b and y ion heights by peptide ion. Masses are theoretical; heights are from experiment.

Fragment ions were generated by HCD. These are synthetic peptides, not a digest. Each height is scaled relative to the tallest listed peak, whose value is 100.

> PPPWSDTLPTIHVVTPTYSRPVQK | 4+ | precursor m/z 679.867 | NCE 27
{"mz": 147.113, "i": 71} <y1>
{"mz": 195.113, "i": 29} <b2>
{"mz": 504.616, "i": 100} <y13+++>
{"mz": 538.298, "i": 57} <y9++>
{"mz": 588.822, "i": 29} <y10++>
{"mz": 608.344, "i": 71} <y16+++>
{"mz": 638.356, "i": 71} <y11++>
{"mz": 671.843, "i": 100} <b12++>
{"mz": 679.721, "i": 43} <y18+++>
{"mz": 687.891, "i": 71} <y12++>
{"mz": 721.377, "i": 14} <b13++>
{"mz": 749.392, "i": 14} <b20+++>
{"mz": 756.420, "i": 100} <y13++>
{"mz": 781.352, "i": 14} <b7>
{"mz": 814.765, "i": 29} <b22+++>
{"mz": 821.435, "i": 14} <b15++>
{"mz": 841.452, "i": 57} <y22+++>
{"mz": 857.452, "i": 14} <b23+++>
{"mz": 873.802, "i": 29} <y23+++>
{"mz": 877.489, "i": 14} <y7>
{"mz": 894.436, "i": 29} <b8>
{"mz": 912.012, "i": 57} <y16++>
{"mz": 920.486, "i": 14} <b17++>
{"mz": 1075.589, "i": 29} <y9>
{"mz": 1076.592, "i": 14} <y19++>
{"mz": 1092.536, "i": 14} <b10>
{"mz": 1205.620, "i": 29} <b11>

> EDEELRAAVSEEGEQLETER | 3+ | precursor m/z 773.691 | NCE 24
{"mz": 175.119, "i": 11} <y1>
{"mz": 245.077, "i": 9} <b2>
{"mz": 304.162, "i": 9} <y2>
{"mz": 324.172, "i": 2} <y5++>
{"mz": 374.119, "i": 3} <b3>
{"mz": 388.201, "i": 12} <y6++>
{"mz": 405.209, "i": 48} <y3>
{"mz": 452.722, "i": 6} <y7++>
{"mz": 457.714, "i": 15} <b8++>
{"mz": 481.233, "i": 10} <y8++>
{"mz": 503.162, "i": 2} <b4>
{"mz": 507.249, "i": 16} <b9++>
{"mz": 534.252, "i": 76} <y4>
{"mz": 545.754, "i": 14} <y9++>
{"mz": 550.765, "i": 11} <b10++>
{"mz": 610.276, "i": 9} <y10++>
{"mz": 615.286, "i": 12} <b11++>
{"mz": 647.336, "i": 65} <y5>
{"mz": 653.792, "i": 21} <y11++>
{"mz": 679.807, "i": 23} <b12++>
{"mz": 703.326, "i": 6} <y12++>
{"mz": 708.318, "i": 18} <b13++>
{"mz": 772.347, "i": 11} <b6>
{"mz": 772.839, "i": 25} <b14++>
{"mz": 774.363, "i": 100} <y14++>
{"mz": 775.394, "i": 63} <y6>
{"mz": 836.868, "i": 31} <b15++>
{"mz": 843.384, "i": 8} <b7>
{"mz": 852.413, "i": 7} <y15++>
{"mz": 893.411, "i": 24} <b16++>
{"mz": 904.437, "i": 19} <y7>
{"mz": 908.955, "i": 10} <y16++>
{"mz": 914.421, "i": 28} <b8>
{"mz": 957.932, "i": 7} <b17++>
{"mz": 961.458, "i": 85} <y8>
{"mz": 973.477, "i": 6} <y17++>
{"mz": 1013.490, "i": 59} <b9>
{"mz": 1037.998, "i": 13} <y18++>
{"mz": 1090.501, "i": 30} <y9>
{"mz": 1100.522, "i": 12} <b10>
{"mz": 1219.544, "i": 9} <y10>
{"mz": 1229.564, "i": 21} <b11>
{"mz": 1306.576, "i": 18} <y11>
{"mz": 1358.607, "i": 10} <b12>
{"mz": 1415.629, "i": 3} <b13>
{"mz": 1544.671, "i": 3} <b14>

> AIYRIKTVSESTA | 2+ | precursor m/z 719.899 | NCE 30
{"mz": 185.128, "i": 38} <b2>
{"mz": 191.103, "i": 78} <y2>
{"mz": 278.135, "i": 34} <y3>
{"mz": 494.209, "i": 36} <y5>
{"mz": 504.293, "i": 37} <b4>
{"mz": 581.335, "i": 64} <b10++>
{"mz": 617.377, "i": 46} <b5>
{"mz": 624.851, "i": 75} <b11++>
{"mz": 675.375, "i": 52} <b12++>
{"mz": 684.380, "i": 32} <y12++>
{"mz": 745.472, "i": 100} <b6>
{"mz": 846.520, "i": 36} <b7>
{"mz": 945.588, "i": 93} <b8>
{"mz": 1032.620, "i": 27} <b9>
{"mz": 1161.663, "i": 54} <b10>
{"mz": 1254.669, "i": 34} <y11>

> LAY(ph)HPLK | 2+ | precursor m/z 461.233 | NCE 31
{"mz": 147.113, "i": 32} <y1>
{"mz": 185.128, "i": 20} <b2>
{"mz": 260.197, "i": 10} <y2>
{"mz": 331.639, "i": 2} <b5++>
{"mz": 357.250, "i": 61} <y3>
{"mz": 369.173, "i": 10} <y5++>
{"mz": 404.691, "i": 39} <y6++>
{"mz": 428.158, "i": 19} <b3>
{"mz": 494.309, "i": 14} <y4>
{"mz": 565.217, "i": 27} <b4>
{"mz": 662.270, "i": 24} <b5>
{"mz": 737.338, "i": 63} <y5>
{"mz": 775.354, "i": 9} <b6>
{"mz": 808.375, "i": 100} <y6>

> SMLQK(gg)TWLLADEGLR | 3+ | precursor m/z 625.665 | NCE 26
{"mz": 175.119, "i": 3} <y1>
{"mz": 219.080, "i": 23} <b2>
{"mz": 330.669, "i": 2} <y6++>
{"mz": 332.164, "i": 9} <b3>
{"mz": 345.224, "i": 10} <y3>
{"mz": 387.211, "i": 13} <y7++>
{"mz": 443.753, "i": 4} <y8++>
{"mz": 460.222, "i": 7} <b4>
{"mz": 474.267, "i": 17} <y4>
{"mz": 495.247, "i": 6} <b7++>
{"mz": 536.793, "i": 2} <y9++>
{"mz": 551.789, "i": 11} <b8++>
{"mz": 587.317, "i": 3} <y10++>
{"mz": 589.294, "i": 51} <y5>
{"mz": 608.331, "i": 7} <b9++>
{"mz": 643.850, "i": 2} <b10++>
{"mz": 660.331, "i": 100} <y6>
{"mz": 702.360, "i": 8} <b5>
{"mz": 708.386, "i": 16} <y11++>
{"mz": 772.415, "i": 13} <y12++>
{"mz": 773.415, "i": 86} <y7>
{"mz": 803.408, "i": 10} <b6>
{"mz": 828.957, "i": 30} <y13++>
{"mz": 886.499, "i": 29} <y8>
{"mz": 989.487, "i": 16} <b7>
{"mz": 1072.579, "i": 6} <y9>
{"mz": 1102.571, "i": 21} <b8>
{"mz": 1173.626, "i": 4} <y10>

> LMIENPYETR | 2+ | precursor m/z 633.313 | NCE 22
{"mz": 175.119, "i": 5} <y1>
{"mz": 245.132, "i": 83} <b2>
{"mz": 276.167, "i": 11} <y2>
{"mz": 333.166, "i": 2} <y5++>
{"mz": 358.216, "i": 21} <b3>
{"mz": 390.188, "i": 3} <y6++>
{"mz": 405.209, "i": 8} <y3>
{"mz": 487.258, "i": 19} <b4>
{"mz": 511.251, "i": 56} <y8++>
{"mz": 568.273, "i": 5} <y4>
{"mz": 576.771, "i": 15} <y9++>
{"mz": 601.301, "i": 17} <b5>
{"mz": 665.325, "i": 65} <y5>
{"mz": 779.368, "i": 64} <y6>
{"mz": 908.411, "i": 71} <y7>
{"mz": 990.460, "i": 2} <b8>
{"mz": 1021.495, "i": 100} <y8>
{"mz": 1152.535, "i": 7} <y9>